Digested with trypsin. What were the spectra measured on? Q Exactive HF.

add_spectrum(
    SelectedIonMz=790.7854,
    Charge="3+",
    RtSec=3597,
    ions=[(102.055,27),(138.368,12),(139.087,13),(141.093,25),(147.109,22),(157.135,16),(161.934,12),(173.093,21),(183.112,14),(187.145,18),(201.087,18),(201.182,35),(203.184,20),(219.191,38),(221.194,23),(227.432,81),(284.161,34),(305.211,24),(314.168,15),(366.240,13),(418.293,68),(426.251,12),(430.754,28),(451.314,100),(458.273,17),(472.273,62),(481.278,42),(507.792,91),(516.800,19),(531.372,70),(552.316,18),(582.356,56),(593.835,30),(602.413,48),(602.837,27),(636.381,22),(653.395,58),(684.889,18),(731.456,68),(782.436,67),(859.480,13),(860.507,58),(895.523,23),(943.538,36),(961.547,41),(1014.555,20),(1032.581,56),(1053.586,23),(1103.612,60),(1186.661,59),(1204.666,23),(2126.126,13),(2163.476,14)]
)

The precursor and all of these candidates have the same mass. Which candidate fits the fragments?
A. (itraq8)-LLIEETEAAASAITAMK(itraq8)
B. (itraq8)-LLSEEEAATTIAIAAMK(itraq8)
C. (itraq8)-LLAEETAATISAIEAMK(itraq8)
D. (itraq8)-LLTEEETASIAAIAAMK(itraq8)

Answer: C
The b and y ions that match come to 5 for A, 5 for B, 15 for C and 5 for D.

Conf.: very strong
Ions assigned: y1 = 451.314, b2 = 531.372, b1 = 418.293, b4 = 731.456, y4 = 782.436, b8 = 1103.612, b9-H2O = 1186.661, b5 = 860.507, y3 = 653.395, b7 = 1032.581, y2 = 582.356, b3 = 602.413, b6 = 961.547, b6-H2O = 943.538, Imm-E = 102.055, intact tag = 305.211, b9 = 1204.666, y7 = 1053.586, y5 = 895.523, int(TA) = 173.093, int(AE) = 201.087, int(LAE) = 314.168